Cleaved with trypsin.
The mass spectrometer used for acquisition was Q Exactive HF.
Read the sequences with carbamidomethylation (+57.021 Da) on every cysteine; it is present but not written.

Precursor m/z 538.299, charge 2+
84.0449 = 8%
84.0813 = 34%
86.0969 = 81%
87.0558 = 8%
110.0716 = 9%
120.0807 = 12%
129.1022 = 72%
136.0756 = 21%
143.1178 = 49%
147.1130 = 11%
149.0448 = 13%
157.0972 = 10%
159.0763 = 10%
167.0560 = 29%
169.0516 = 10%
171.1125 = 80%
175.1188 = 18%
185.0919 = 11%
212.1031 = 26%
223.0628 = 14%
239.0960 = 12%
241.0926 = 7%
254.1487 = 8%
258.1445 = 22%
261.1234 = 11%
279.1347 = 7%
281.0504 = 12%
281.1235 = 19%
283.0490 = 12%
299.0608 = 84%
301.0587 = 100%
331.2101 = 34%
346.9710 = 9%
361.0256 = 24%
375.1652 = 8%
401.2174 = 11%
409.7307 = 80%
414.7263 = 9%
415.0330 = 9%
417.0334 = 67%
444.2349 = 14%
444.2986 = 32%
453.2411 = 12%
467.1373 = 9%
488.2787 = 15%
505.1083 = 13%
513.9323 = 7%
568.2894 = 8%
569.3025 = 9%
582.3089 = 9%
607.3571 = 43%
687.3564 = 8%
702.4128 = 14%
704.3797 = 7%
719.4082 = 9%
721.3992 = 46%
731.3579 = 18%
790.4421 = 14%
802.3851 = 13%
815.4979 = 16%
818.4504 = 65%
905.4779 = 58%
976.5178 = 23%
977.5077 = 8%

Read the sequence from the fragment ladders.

The 2+ precursor at m/z 538.299 corresponds to a neutral mass of 1074.583 Da.

y ions read from the C-terminal end; the starting point is water plus a proton (19.018):
y1 175.1188: +156.1010 = R
y? 331.2101: +156.0913 = possibly R, or G + V (order not shown)
y? 444.2986: +113.0885 = L/I
y? 607.3571: +163.0585 = Y
y? 721.3992: +114.0421 = N
y? 818.4504: +97.0512 = P
y? 905.4779: +87.0275 = S
y? 976.5178: +71.0399 = A
MH+ - last y ion: 99.07 = V

b ions in order from the N-terminus, measured from a proton (1.007):
b2 171.1125: +170.1052 = possibly A + V, or G + L/I (order not shown)
b3 258.1445: +87.0320 = S

Reading, N- to C-terminus: VASPNYL{156.0913}R (unresolved stretches are given as masses). Any L could be I.

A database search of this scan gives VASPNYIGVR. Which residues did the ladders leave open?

GV weighs 156.090, for the gap of 156.0913.
Total: 1074.582 Da calculated, 1074.583 Da from the precursor.

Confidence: firm, 99%
Labelled peaks: 86.0969 is immonium L/I; 409.7307 is y7++; 171.1125 is b2+; 129.1022 is GV-CO internal; 818.4504 is y7+; 905.4779 is y8+; 143.1178 is a2+; 721.3992 is y6+; 607.3571 is y5+; 331.2101 is y3+; 444.2986 is y4+; 212.1031 is PN internal; 976.5178 is y9+; 258.1445 is b3+; 136.0756 is immonium Y; 175.1188 is y1+; 444.2349 is y8-H2O++; 453.2411 is y8++; 185.0919 is SP internal; 401.2174 is y7-NH3++; 159.0763 is AS internal; 157.0972 is GV internal; 375.1652 is PNY internal; 87.0558 is immonium N; 704.3797 is y6-NH3+